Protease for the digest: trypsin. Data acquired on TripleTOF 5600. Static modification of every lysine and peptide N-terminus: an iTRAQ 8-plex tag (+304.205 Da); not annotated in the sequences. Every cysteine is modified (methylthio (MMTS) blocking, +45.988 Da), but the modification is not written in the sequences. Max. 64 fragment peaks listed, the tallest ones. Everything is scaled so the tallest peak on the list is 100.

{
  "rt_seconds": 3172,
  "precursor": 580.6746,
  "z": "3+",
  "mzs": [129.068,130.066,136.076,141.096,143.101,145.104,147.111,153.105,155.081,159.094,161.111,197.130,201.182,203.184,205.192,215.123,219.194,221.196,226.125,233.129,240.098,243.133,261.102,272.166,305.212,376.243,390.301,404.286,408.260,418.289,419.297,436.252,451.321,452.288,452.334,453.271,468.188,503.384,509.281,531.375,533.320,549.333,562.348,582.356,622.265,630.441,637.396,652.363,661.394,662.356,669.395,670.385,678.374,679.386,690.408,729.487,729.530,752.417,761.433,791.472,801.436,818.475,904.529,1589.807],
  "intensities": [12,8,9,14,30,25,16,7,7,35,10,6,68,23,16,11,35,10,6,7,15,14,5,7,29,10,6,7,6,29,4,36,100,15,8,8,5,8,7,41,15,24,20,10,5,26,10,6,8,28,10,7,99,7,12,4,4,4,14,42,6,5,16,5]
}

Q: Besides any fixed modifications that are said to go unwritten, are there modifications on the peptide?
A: No, there is none to report.

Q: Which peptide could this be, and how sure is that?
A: MLEILEQQK
Probability correct: 0.95

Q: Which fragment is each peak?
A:
| m/z | ion |
|---|---|
| 451.321 | y1 |
| 436.252 | b1 |
| 549.333 | b2 |
| 678.374 | b3 |
| 791.472 | b4 |
| 562.348 | y2-17 |
| 690.408 | y3-17 |
| 818.475 | y4-18 |
| 408.260 | a1 |
| 305.212 | whole tag |

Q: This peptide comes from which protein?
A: Uridine 5'-monophosphate synthase (UMPS, P11172), residues 179 to 187.

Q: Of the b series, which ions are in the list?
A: b1, b2, b3 and b4.

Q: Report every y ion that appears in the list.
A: y1.